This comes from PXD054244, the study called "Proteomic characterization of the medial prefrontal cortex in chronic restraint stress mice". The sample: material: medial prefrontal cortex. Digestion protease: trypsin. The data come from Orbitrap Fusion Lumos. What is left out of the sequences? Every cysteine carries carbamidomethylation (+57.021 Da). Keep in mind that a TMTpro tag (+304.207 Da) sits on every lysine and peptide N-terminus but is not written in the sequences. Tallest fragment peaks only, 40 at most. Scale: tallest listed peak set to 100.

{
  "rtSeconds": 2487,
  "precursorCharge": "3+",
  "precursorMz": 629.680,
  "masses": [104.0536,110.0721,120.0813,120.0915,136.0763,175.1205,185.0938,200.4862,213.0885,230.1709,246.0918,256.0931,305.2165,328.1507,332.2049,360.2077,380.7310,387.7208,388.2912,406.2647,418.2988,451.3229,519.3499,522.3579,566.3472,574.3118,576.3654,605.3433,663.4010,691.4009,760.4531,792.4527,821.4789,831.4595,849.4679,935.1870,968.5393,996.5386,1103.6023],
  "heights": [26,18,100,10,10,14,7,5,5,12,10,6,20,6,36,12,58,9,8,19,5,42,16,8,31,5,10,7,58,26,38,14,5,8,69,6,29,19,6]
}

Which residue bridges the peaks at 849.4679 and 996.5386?
Here the gap is 147.0707, a match for phenylalanine (F) with its residue mass of 147.0684.

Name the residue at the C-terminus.
It is lysine (K).

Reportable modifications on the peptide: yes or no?
No, nothing to report.

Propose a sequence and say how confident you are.
TLGDTGFMPPDK (very high, 99%)

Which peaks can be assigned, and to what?
  120.08 Imm-F
  849.47 b6
  663.40 y3
  380.73 y4++
  451.32 y1
  760.45 y4
  332.20 y3++
  566.35 y2
  968.54 a7
  104.05 Imm-M
  691.40 b4
  305.22 tag ion
  406.26 b1
  996.54 b7
  519.35 b2
  792.45 b5
  576.37 b3
  831.46 b6-H2O
  185.09 internal PD-CO
  213.09 internal PD

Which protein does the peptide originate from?
Serine/threonine-protein phosphatase PGAM5, mitochondrial (Pgam5, Q8BX10), residues 273 to 284.

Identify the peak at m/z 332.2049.
The peak at m/z 332.2049 is assigned to y3++, which represents the last 3 residues (PDK), charge 2+.